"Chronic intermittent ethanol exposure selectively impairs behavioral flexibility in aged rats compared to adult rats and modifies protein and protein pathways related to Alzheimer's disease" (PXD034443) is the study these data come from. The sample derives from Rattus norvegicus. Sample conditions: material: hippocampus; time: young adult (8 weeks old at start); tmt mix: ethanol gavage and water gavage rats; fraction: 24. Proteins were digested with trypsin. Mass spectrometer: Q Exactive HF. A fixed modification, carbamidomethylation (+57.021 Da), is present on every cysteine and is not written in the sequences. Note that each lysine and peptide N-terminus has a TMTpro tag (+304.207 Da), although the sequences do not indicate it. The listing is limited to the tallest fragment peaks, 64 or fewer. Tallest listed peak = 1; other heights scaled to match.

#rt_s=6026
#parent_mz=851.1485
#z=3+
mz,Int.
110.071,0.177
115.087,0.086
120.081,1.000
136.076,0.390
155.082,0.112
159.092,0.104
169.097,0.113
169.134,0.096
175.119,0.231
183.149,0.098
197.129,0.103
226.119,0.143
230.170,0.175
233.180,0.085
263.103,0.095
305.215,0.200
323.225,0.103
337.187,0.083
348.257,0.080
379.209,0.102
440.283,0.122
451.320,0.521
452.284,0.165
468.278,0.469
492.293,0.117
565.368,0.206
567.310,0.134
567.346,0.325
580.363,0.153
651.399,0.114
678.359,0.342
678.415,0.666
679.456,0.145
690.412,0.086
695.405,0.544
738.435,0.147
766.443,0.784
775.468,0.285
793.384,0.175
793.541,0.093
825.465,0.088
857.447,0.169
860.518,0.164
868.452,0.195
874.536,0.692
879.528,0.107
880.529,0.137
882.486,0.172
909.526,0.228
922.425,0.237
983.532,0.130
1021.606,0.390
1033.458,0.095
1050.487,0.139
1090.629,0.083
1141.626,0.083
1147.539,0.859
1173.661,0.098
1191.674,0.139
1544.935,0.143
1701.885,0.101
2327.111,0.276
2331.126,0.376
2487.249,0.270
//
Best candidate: YPLPVFSTFVLTGSSAEK (0.99)
Precursor error: +0.2 ppm | Share of listed intensity explained: 40% | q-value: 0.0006 | From protein: DENN domain containing 4C (Dennd4c, A0ABK0L1E9) | Protein positions: 250-267 | Protein's organism: Rattus norvegicus | Order not fixed by the main ion series: P2-L3, S7-L11
Peak identities:
* 120.08 = imm(F)
* 136.08 = imm(Y)
* 305.22 = intact tag
* 440.28 = a1
* 451.32 = y1
* 468.28 = b1
* 580.36 = y2
* 651.40 = y3
* 678.42 = b3
* 738.44 = y4
* 775.47 = b4
* 825.47 = y5
* 874.54 = b5
* 882.49 = y6
* 983.53 = y7
* 1021.61 = b6
* 1090.63 = b7-18
* 1191.67 = b8-18